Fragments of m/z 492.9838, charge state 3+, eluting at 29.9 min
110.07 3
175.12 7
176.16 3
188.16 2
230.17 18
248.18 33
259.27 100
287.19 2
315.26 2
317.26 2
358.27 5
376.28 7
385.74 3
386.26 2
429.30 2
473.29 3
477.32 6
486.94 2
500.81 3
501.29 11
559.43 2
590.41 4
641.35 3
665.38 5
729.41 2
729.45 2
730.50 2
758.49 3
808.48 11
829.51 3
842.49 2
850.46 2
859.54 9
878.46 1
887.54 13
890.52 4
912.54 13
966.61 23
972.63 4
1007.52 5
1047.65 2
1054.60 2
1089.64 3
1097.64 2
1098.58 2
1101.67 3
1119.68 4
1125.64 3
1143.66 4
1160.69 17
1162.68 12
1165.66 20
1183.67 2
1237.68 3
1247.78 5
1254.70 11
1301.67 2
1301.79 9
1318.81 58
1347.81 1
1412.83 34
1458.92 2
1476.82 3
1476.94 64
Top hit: [TMT6plex]-K[TMT6plex]GNELTK[TMT6plex]
Estimated confidence: good, 90%
Chemical formula: C57[13C]12H120N13[15N]3O18; Theoretical neutral mass: 1475.9280 Da; Mass error: +1.1 ppm; Explained intensity: 24%; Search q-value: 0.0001
Peak assignments:
110.07 3 ?
175.12 7 ?
176.16 3 ?
188.16 2 ?
230.17 18 intact tag
248.18 33 ?
259.27 100 ?
287.19 2 y3-NH3^2+
315.26 2 ?
317.26 2 ?
358.27 5 y1-H2O
376.28 7 y1
385.74 3 ?
386.26 2 ?
429.30 2 ?
473.29 3 ?
477.32 6 y2
486.94 2 ?
500.81 3 b5^2+
501.29 11 ?
559.43 2 a1
590.41 4 y3
641.35 3 ?
665.38 5 ?
729.41 2 ?
729.45 2 ?
730.50 2 a3
758.49 3 b3
808.48 11 ?
829.51 3 ?
842.49 2 ?
850.46 2 ?
859.54 9 a4
878.46 1 ?
887.54 13 b4
890.52 4 y6
912.54 13 ?
966.61 23 ?
972.63 4 ?
1007.52 5 ?
1047.65 2 ?
1054.60 2 ?
1089.64 3 ?
1097.64 2 ?
1098.58 2 ?
1101.67 3 b6
1119.68 4 ?
1125.64 3 ?
1143.66 4 ?
1160.69 17 ?
1162.68 12 ?
1165.66 20 ?
1183.67 2 ?
1237.68 3 ?
1247.78 5 ?
1254.70 11 ?
1301.67 2 ?
1301.79 9 ?
1318.81 58 ?
1347.81 1 ?
1412.83 34 ?
1458.92 2 ?
1476.82 3 ?
1476.94 64 parent

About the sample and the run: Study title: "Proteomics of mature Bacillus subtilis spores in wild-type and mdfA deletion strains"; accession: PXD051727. Origin (species): Bacillus subtilis PY79. Experimental condition: strain: PY79; material: mature spores; extract: high pH reversed-phase peptide fraction; fraction: 5. Peptides were produced with trypsin as the protease. Instrument for these spectra: Orbitrap Fusion.